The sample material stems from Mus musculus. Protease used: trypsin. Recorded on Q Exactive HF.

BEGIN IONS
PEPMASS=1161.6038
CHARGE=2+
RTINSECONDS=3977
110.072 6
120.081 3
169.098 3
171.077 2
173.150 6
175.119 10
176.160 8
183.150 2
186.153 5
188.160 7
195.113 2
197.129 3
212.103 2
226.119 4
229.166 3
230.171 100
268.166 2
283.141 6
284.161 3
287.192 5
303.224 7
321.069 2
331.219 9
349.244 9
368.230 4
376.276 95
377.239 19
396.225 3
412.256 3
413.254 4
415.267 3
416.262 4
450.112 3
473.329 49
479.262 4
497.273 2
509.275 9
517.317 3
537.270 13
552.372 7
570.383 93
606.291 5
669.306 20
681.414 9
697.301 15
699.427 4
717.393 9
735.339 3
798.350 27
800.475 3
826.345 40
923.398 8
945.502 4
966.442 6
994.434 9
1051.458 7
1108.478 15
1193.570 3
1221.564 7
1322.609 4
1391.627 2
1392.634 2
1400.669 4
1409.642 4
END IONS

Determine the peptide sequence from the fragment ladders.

Neutral precursor mass: 2321.193 Da, from m/z 1161.6038 at charge 2+.

Start at 19.018 (water plus a proton) and follow the y series from the C-terminus:
y1 376.276: +357.258 = K(+229.16)
y2 473.329: +97.053 = P
y3 570.383: +97.054 = P
y4 699.427: +129.044 = E
y5 800.475: +101.048 = T
Step from the final y ion to the whole peptide (MH+): 1521.73 = an unread stretch

b ladder as read from the N-terminus, with a proton (1.007) as the base:
b1 377.239: +376.232 = F with the terminal +229.16
b2 537.270: +160.031 = C(+57.02)
b3 697.301: +160.031 = C(+57.02)
b4 826.345: +129.044 = E
b5 923.398: +97.053 = P
b6 994.434: +71.036 = A
b7 1051.458: +57.024 = G
b8 1108.478: +57.020 = G
b9 1221.564: +113.086 = L/I
b10 1322.609: +101.045 = T
b11 1409.642: +87.033 = S

Joining the ladders at b 1409.642 and y 800.475: 113.09 = L/I

Match = [TMT6plex]-FC[Carbamidomethyl]C[Carbamidomethyl]EPAGGLTSLTEPPK[TMT6plex], mass (calc.) = 2321.180 Da. These steps cannot tell L from I.

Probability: 99%
Ions assigned:
y1	376.28
y2	473.33
y3	570.38
y4	699.43
y5	800.48
b1	377.24
b2	537.27
b3	697.30
b4	826.35
b5	923.40
b6	994.43
b7	1051.46
b8	1108.48
b9	1221.56
b10	1322.61
b11	1409.64
y3-H2O	552.37
y4-H2O	681.41
b11-H2O	1391.63
a1	349.24
a2	509.28
a3	669.31
a4	798.35
a6	966.44
a9	1193.57
int(PA)	169.10
int(PP)	195.11
int(PAG)	226.12
int(PAGG)	283.14
int(C[Carbamidomethyl]C[Carbamidomethyl])	321.07
int(PAGGL)	396.23
int(C[Carbamidomethyl]C[Carbamidomethyl]E)	450.11
int(PAGGLT)	497.27
F immonium	120.08
whole tag	230.17
b11-H2O+i	1392.63